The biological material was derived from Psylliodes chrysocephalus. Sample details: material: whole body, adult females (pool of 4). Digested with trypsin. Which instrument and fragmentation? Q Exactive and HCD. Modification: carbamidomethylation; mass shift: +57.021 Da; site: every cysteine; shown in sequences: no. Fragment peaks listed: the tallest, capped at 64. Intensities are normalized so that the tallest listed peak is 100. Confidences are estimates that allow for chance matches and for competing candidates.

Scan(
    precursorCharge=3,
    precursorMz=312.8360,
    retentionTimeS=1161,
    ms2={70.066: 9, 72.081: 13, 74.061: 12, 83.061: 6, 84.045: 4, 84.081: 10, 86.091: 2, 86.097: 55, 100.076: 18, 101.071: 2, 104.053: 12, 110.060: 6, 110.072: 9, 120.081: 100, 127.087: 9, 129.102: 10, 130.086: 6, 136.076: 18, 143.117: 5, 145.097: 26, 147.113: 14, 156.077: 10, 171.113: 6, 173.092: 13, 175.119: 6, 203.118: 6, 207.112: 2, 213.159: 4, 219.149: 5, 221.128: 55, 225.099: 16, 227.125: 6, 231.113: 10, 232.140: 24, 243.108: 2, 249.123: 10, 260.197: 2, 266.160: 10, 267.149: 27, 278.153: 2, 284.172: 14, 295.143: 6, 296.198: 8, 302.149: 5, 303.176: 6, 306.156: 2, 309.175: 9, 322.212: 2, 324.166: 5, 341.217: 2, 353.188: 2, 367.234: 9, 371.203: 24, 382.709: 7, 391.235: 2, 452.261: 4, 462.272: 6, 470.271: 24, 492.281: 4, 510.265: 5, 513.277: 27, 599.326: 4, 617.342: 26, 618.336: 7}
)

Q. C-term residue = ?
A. Lysine (K).

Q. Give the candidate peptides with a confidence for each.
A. ATFFVSHK (prob. 99%)

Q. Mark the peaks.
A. 147.113 [y1], 74.061 [y1++], 284.172 [y2], 371.203 [y3], 470.271 [y4], 617.342 [y5], 309.175 [y5++], 382.709 [y6++], 173.092 [b2], 129.102 [y1-H2O], 130.086 [y1-NH3], 266.160 [y2-H2O], 267.149 [y2-NH3], 353.188 [y3-H2O], 452.261 [y4-H2O], 227.125 [y4-NH3++], 599.326 [y5-H2O], 302.149 [b3-H2O], 145.097 [a2], 221.128 [internal TF-CO], 225.099 [internal SH], 231.113 [internal TF-H2O], 249.123 [internal TF], 295.143 [internal FF], 306.156 [internal VSH-H2O], 324.166 [internal VSH], 72.081 [immonium V], 84.081 [immonium K-NH3], 110.072 [immonium H], 120.081 [immonium F]

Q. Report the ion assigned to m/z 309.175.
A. The annotation at m/z 309.175 is y5++, which stands for the last 5 residues (FVSHK), charge 2+.

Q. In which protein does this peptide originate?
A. Chitin-binding type-2 domain-containing protein (PSYICH_LOCUS423, A0A9P0G6B8), residues 229 to 236.

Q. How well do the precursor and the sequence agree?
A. Taking 312.8361 as the calculated m/z, the error equals -0.4 ppm.